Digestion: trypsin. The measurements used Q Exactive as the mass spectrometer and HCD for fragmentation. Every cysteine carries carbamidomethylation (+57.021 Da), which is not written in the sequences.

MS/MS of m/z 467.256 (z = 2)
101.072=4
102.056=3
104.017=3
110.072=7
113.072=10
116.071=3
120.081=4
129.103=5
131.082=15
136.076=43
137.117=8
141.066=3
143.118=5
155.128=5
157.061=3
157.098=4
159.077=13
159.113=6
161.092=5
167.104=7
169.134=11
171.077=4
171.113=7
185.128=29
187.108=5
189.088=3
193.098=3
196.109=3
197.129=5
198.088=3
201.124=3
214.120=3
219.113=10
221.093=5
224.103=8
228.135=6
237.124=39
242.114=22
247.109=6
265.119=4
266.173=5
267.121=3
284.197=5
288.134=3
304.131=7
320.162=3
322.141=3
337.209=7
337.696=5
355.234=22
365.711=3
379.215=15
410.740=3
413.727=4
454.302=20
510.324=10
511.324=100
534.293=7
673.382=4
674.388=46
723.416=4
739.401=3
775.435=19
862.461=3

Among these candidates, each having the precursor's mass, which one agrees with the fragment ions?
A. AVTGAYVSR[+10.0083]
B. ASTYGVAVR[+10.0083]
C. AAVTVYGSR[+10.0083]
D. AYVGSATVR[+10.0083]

Final answer: B, ASTYGVAVR[+10.0083]. Count the b and y ions that match: 4 for A, 10 for B, 2 for C and 3 for D.

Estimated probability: 99%
Assigned peaks:
185.128: y1
284.197: y2
355.234: y3
454.302: y4
511.324: y5
674.388: y6
337.696: y6++
775.435: y7
862.461: y8
159.077: b2
379.215: y7-H2O++
141.066: b2-H2O
242.114: b3-H2O
131.082: a2
129.103: internal GV-CO
143.118: internal VA-CO
157.098: internal GV
161.092: internal ST-CO
171.077: internal ST-H2O
171.113: internal VA
189.088: internal ST
193.098: internal YG-CO
221.093: internal YG
228.135: internal GVA
237.124: internal TY-CO
247.109: internal TY-H2O
265.119: internal TY
304.131: internal TYG-H2O
320.162: internal YGV
322.141: internal TYG
136.076: Y immonium